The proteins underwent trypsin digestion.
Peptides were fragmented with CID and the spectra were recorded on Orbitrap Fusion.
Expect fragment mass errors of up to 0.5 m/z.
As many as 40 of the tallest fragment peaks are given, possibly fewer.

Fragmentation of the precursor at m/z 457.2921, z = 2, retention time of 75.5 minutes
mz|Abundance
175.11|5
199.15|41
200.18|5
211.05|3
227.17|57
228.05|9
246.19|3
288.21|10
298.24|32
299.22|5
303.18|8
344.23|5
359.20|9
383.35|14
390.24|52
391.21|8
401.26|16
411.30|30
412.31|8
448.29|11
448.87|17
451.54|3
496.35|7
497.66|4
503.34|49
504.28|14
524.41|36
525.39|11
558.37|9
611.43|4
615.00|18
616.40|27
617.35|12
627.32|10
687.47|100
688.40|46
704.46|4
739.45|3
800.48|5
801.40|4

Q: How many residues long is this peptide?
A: Length: 8 residues.

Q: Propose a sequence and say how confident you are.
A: LLALLSQR (99%)

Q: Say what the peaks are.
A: y1 = 175.11, y2 = 303.18, y3 = 390.24, y4 = 503.34, y5 = 616.40, y6 = 687.47, y6++ = 344.23, y7 = 800.48, b2 = 227.17, b3 = 298.24, b4 = 411.30, b5 = 524.41, b6 = 611.43, b7 = 739.45, a2 = 199.15, a4 = 383.35, a5 = 496.35, parent-H2O++ = 448.29, y3 isotope = 391.21, b4 isotope = 412.31, y4 isotope = 504.28, b5 isotope = 525.39, y5 isotope = 617.35, y6 isotope = 688.40

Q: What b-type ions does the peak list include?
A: b2, b3, b4, b5, b6 and b7.